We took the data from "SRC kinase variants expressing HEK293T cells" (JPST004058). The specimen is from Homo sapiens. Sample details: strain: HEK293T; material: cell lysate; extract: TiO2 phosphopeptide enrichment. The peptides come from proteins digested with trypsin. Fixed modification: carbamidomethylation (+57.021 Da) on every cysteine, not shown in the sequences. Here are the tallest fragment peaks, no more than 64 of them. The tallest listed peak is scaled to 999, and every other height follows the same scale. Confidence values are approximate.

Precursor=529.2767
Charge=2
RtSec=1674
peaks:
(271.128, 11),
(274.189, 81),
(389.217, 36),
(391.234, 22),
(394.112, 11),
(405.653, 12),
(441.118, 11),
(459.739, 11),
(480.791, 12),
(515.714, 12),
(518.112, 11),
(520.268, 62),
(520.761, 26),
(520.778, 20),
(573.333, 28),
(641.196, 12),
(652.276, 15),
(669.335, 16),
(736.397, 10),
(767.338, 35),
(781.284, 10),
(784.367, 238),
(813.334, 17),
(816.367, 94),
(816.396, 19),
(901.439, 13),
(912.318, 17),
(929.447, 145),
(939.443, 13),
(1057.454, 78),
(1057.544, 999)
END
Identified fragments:
ion	m/z
y2 +VR	274.189
y3 +D	389.217
y5 +AL	573.333
y6 +Y[+79.9663]	816.367
y7 +L	929.447
b5	669.335
b6 +D	784.367
b6-NH3	767.338
precursor-H2O²⁺	520.268
precursor-NH3²⁺	520.761
precursor	1057.544
Matches:
1) KLY[+79.9663]ALDVR, high, 99%
Mass error: +1.8 ppm
Intensity explained: 84%
Taxon: Homo sapiens
Measured neutral mass: 1056.539 Da